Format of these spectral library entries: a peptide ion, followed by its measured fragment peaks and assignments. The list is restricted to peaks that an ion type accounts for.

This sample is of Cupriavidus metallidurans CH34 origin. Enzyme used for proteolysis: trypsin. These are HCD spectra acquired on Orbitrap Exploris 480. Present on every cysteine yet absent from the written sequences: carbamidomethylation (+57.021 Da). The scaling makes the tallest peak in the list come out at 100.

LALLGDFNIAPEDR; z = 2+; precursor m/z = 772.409
157.133,21 a(2);
171.113,10 internal-LG;
175.119,45 y(1);
185.129,74 b(2);
199.180,28 internal-LL-CO;
227.177,20 internal-LL;
286.140,16 internal-LGD;
290.147,17 y(2);
298.213,45 b(3);
399.226,8 internal-LLGD;
499.218,13 y(4)-NH3;
516.240,49 y(4);
587.278,45 y(5);
700.364,19 y(6);
961.474,36 y(8);
1076.502,19 y(9);
1133.517,100 y(10);
1359.693,9 y(12)
Estimated confidence: high

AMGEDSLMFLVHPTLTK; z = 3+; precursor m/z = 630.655
175.090,100 a(2);
203.085,25 b(2);
248.160,15 y(2);
260.104,14 b(3);
298.140,14 internal-DSL-H2O;
316.149,15 internal-DSL;
361.242,9 y(3);
559.347,56 y(5);
678.396,14 y(6)-H2O;
696.402,29 y(6);
795.471,18 y(7);
908.554,29 y(8);
1055.624,33 y(9);
1186.663,20 y(10)
Estimated confidence: high

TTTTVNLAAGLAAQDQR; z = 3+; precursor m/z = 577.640
158.093,26 y(1)-NH3;
175.121,78 y(1);
185.093,37 b(2)-H2O;
203.103,35 b(2);
286.146,16 y(2)-NH3;
303.176,81 y(2);
401.179,16 y(3)-NH3;
418.208,22 y(3);
486.248,18 b(5)-H2O;
546.265,40 y(4);
617.296,70 y(5);
688.336,100 y(6);
858.446,51 y(8);
929.485,34 y(9);
930.476,29 b(10);
1000.512,21 y(10)
Estimated confidence: high

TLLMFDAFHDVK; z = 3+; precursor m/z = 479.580
187.144,100 a(2);
197.128,7 b(2)-H2O;
215.139,23 b(2);
217.137,27 internal-LM-CO;
245.132,7 internal-LM;
246.181,12 y(2);
253.093,12 internal-HD;
263.103,4 internal-FD;
334.141,5 internal-FDA;
352.162,4 internal-HDV;
361.205,5 y(3);
400.159,6 internal-FHD;
465.183,4 internal-MFDA;
471.201,4 internal-DAFH;
498.269,9 y(4);
645.331,3 y(5);
716.370,10 y(6);
831.407,13 y(7);
978.454,15 y(8);
1109.518,5 y(9)
Estimated confidence: high